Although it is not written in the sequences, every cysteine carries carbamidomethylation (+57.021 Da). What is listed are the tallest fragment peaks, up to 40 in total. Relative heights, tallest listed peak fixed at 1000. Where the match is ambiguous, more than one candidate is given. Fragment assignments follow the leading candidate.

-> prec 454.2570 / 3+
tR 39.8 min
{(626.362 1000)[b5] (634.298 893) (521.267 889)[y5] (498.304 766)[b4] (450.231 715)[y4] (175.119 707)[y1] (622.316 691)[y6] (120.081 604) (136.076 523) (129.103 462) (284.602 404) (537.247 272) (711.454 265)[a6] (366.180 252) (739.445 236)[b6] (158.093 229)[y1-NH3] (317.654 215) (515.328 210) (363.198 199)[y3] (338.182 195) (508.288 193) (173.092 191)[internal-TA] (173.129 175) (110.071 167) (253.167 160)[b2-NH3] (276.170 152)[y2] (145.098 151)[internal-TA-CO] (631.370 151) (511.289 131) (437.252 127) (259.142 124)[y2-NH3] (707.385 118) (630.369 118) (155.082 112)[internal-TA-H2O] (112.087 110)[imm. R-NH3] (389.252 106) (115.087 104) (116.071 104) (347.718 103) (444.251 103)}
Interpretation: LRLDQLTASSTR
Estimated confidence: 99%
Modifications: none
Elemental formula: C56H101N19O20
Error: +1.6 ppm
Intensity explained: 54%
Backbone bonds with an ion: 8 of 11
Protein's organism: Oryctolagus cuniculus
Neutral mass: 1359.749 Da

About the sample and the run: The sample analysed here came from Oryctolagus cuniculus. Sample details: material: brain-derived extracellular vesicles. The proteins underwent trypsin digestion. These spectra were measured on Orbitrap Exploris 240.